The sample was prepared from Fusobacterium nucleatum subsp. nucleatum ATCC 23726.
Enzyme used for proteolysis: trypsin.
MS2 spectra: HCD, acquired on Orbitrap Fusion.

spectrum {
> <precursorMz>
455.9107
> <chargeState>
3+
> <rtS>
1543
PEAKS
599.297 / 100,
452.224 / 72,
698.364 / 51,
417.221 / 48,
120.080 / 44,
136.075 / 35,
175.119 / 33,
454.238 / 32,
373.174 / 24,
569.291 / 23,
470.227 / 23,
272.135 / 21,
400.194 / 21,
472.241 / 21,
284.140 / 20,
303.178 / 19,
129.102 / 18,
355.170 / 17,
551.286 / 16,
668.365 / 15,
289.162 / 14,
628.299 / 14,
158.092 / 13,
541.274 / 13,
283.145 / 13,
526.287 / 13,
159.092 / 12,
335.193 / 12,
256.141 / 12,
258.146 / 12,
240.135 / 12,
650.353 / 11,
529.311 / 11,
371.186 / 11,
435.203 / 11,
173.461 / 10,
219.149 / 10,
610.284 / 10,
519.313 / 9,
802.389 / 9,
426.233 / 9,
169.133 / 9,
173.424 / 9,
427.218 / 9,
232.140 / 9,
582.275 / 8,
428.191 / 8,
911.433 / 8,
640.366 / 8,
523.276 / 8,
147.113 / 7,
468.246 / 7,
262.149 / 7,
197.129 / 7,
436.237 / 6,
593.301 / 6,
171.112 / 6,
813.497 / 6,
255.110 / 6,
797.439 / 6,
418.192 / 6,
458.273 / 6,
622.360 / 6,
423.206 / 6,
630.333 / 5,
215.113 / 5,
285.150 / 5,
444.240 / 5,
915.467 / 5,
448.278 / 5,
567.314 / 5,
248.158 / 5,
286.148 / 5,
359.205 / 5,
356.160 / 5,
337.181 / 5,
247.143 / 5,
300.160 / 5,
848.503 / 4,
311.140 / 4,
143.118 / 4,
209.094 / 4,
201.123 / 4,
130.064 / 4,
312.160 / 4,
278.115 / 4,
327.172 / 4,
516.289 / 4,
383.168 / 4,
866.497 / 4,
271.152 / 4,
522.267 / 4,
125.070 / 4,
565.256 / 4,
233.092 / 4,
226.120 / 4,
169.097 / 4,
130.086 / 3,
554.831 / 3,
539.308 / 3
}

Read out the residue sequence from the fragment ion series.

The precursor at m/z 455.9107, charge 3+, has a neutral mass of 1364.710 Da.

From the C-terminus, the y series, with water plus one proton (19.018) as its origin:
y1 175.119: +156.101 = R
y2 289.162: +114.043 = N
y3 452.224: +163.062 = Y
y4 599.297: +147.073 = F
y5 698.364: +99.067 = V
y6 797.439: +99.075 = V
From the final y ion to the full peptide (MH+): 568.28 = residues left unassigned

b series, read from the N-terminus, beginning at a proton (1.007):
b2 258.146: +257.139 = a gap consistent with E + K, or R + T
b3 373.174: +115.028 = D
b4 472.241: +99.067 = V
b5 569.291: +97.050 = P
b6 668.365: +99.074 = V

The steps fix <gap 257.139>DVPVVFYNR, where a mass stands for residues that they leave open.

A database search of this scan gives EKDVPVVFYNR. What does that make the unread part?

257.139 = EK (calculated 257.138)
Whole peptide: calculated 1364.709 Da, measured 1364.710.

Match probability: 99%
Fragment matches:
599.297,y4
452.224,y3
698.364,y5
120.080,F immonium
136.075,Y immonium
175.119,y1
454.238,b4-H2O
373.174,b3
569.291,b5
272.135,y2-NH3
472.241,b4
551.286,b5-H2O
668.365,b6
289.162,y2
158.092,y1-NH3
283.145,int. FY-CO
258.146,b2
240.135,b2-H2O
650.353,b6-H2O
435.203,y3-NH3
219.149,int. VF-CO
169.133,int. VP-CO
582.275,y4-NH3
640.366,a6
197.129,int. VP
797.439,y6
285.150,b5^2
247.143,int. VF
311.140,int. FY
278.115,int. YN
271.152,y2-H2O